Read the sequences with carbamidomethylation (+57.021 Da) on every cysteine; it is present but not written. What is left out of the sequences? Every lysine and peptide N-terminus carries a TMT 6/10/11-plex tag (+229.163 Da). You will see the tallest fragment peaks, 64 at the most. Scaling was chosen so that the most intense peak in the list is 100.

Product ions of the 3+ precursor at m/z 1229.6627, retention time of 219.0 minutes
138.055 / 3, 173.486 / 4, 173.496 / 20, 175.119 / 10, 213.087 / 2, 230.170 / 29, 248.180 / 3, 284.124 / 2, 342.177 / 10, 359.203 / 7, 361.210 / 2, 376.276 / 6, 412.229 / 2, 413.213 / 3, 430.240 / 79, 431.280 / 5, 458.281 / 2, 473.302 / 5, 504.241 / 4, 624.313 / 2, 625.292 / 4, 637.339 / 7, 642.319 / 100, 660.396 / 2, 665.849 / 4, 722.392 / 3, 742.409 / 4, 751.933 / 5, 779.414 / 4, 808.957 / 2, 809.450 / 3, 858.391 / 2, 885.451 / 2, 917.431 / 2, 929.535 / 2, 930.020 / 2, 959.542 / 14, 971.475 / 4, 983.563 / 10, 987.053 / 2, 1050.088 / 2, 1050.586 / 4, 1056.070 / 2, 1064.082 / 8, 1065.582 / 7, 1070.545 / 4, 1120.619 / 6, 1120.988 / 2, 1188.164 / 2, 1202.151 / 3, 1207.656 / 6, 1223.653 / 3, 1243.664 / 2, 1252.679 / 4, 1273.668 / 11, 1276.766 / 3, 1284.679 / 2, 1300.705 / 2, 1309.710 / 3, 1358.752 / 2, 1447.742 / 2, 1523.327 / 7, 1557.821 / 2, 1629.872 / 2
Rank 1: SRPTSITWDGLNPDKLYTLVLTDPDAPSR, 99%
Formula: C159[13C]8H266N40[15N]2O51; Error: -1.6 ppm; Intensity explained: 78%; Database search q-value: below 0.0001; Protein match: Phosphatidylethanolamine-binding protein 1 (PEBP1, A0A8D1IYQ4); Residues: 48-76; Species: Sus scrofa; Observed mass: 3685.966 Da
Labelled peaks: 175.12 y1+, 213.09 internal PD, 230.17 intact tag, 284.12 internal PDA, 342.18 y3-NH3+, 359.20 y3+, 412.23 y4-H2O+, 413.21 y4-NH3+, 430.24 y4+, 473.30 b2+, 624.31 y6-H2O+, 625.29 y6-NH3+, 637.34 b9++, 642.32 y6+, 665.85 b10++, 722.39 b11++, 779.41 b12++, 858.39 y8+, 885.45 b14++, 959.54 y15++, 971.48 y9+, 1064.08 b15++, 1065.58 y17++, 1070.55 y10+, 1120.62 b16++, 1202.15 b17++, 1207.66 y20++, 1223.65 p-H2O+++, 1243.66 b18-H2O++, 1252.68 b18++, 1273.67 b9+, 1284.68 y12+, 1300.71 b19-NH3++, 1358.75 b20++, 1447.74 y13+, 1523.33 b23++, 1557.82 b12+

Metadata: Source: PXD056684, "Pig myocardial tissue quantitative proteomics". The sample was prepared from Sus scrofa domesticus. Conditions of this sample: strain: Large White; material: myocardial tissue. Peptides were generated by digestion with trypsin. These are HCD spectra acquired on Orbitrap Fusion.